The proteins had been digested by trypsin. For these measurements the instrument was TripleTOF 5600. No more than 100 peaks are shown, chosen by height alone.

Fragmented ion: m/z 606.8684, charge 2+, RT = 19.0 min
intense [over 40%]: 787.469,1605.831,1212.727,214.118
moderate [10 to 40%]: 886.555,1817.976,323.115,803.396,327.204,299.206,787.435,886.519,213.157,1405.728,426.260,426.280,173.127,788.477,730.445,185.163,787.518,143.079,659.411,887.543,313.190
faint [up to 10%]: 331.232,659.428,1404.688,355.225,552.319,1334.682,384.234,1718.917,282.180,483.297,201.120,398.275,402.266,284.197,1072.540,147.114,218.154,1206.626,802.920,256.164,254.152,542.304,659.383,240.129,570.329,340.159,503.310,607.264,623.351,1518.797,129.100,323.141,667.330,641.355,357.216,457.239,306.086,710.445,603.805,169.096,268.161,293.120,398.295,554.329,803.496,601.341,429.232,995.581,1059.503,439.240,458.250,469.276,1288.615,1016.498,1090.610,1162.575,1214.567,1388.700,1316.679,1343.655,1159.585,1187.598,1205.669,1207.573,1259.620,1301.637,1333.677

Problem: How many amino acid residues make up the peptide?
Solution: 14 residues in total.

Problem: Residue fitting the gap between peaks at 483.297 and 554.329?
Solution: The gap equals 71.032 and corresponds to alanine (A), which has a residue mass of 71.037.

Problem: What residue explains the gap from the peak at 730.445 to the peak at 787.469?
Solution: Gap of 57.024 observed, consistent with residue mass 57.021 for glycine (G).

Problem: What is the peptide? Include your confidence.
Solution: AAALVGAGVTALAK (near certain)

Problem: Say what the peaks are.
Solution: b2+ at 143.079, y1+ at 147.114, y2-NH3+ at 201.120, b3+ at 214.118, y2+ at 218.154, internal-AAL at 256.164, internal-ALV at 284.197, a4+ at 299.206, b4+ at 327.204, y3+ at 331.232, y8-NH3++ at 357.216, y4+ at 402.266, b6+ at 483.297, y5+ at 503.310, b7+ at 554.329, y7+ at 659.411, y8+ at 730.445, y9+ at 787.469, y9+ M+1 at 788.477, y10+ at 886.519, b12+ at 995.581, parent+ at 1212.727